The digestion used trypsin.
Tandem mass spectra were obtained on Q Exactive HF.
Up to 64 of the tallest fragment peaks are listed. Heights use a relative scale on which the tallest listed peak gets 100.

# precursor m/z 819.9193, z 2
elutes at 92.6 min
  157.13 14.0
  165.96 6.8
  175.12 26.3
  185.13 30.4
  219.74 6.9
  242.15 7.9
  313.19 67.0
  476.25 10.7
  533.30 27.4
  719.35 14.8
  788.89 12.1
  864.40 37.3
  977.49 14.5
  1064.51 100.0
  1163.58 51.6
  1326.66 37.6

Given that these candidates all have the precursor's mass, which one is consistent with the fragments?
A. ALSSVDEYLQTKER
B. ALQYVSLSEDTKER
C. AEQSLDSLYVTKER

Option B.

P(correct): 99%
Peak assignments: 1064.51 (y9+), 313.19 (b3+), 1163.58 (y10+), 1326.66 (y11+), 864.40 (y7+), 185.13 (b2+), 533.30 (y4+), 175.12 (y1+), 719.35 (y12-NH3++), 977.49 (y8+), 157.13 (a2+), 476.25 (b4+), 242.15 (int. LQ)